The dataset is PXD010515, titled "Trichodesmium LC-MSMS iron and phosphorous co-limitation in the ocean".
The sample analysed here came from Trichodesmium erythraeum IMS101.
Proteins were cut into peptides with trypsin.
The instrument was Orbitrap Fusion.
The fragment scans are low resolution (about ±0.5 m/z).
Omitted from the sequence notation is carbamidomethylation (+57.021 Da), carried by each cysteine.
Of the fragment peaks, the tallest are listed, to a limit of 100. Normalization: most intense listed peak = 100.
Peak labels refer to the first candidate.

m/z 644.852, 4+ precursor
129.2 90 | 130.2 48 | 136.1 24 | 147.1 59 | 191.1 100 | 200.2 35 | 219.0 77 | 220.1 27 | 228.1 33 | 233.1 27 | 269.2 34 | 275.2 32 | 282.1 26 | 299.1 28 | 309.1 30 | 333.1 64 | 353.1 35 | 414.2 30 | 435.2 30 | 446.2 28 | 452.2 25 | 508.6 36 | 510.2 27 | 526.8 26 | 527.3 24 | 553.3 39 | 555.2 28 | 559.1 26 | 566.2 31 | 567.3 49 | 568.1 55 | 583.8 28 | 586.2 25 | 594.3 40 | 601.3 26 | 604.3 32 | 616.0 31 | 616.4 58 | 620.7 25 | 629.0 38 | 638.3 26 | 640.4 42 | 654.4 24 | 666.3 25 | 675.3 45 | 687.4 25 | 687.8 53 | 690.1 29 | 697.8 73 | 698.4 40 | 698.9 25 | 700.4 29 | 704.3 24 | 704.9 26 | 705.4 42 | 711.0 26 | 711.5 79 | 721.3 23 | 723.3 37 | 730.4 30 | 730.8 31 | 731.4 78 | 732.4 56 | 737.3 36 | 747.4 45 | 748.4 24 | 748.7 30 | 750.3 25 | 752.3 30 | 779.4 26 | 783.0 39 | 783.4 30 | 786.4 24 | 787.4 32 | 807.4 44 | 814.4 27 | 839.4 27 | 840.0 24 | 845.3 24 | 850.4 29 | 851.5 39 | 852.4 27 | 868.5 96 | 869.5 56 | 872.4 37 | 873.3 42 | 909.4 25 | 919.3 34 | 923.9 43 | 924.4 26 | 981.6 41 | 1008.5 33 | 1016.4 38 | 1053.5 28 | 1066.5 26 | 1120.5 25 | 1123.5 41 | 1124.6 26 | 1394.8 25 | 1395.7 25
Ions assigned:
- y(1), 147.1
- y(2), 275.2
- y(6), 731.4
- y(7), 868.5
- y(8), 981.6
- y(9)++, 526.8
- y(10), 1123.5
- y(13), 1394.8
- y(13)++, 697.8
- y(14)++, 747.4
- y(15)++, 783.0
- y(16)++, 851.5
- y(16)+++, 568.1
- b(2), 219.0
- b(3), 333.1
- b(4), 446.2
- y(7)-H2O, 850.4
- b(6)-NH3, 601.3
- a(2), 191.1
- b(19)+++ or y(18)+++, 616.0
- y(18)++ or b(19)++, 923.9
- y(21)++ or b(11)-NH3, 1066.5
- y(7) iso1, 869.5
- y(10) iso1, 1124.6
- y(13) iso1, 1395.7
Call: M[Oxidation]ANLATIGSHAVN[Deamidated]GVAALHTELLKK
Probability: 95%
Other contenders: none close
PTMs: oxidation on M1 and deamidation on N13
Elemental formula: C112H190N32O35S
Calculated monoisotopic mass: 2575.3792 Da
Intensity explained: 32%
Backbone bonds with an ion: 14 of 24
Source protein: Alpha-1,4 glucan phosphorylase (Tery_3694, Q10YB9)
Position in protein: 442-466
Protein's organism: Trichodesmium erythraeum
Precursor neutral mass: 2575.379 Da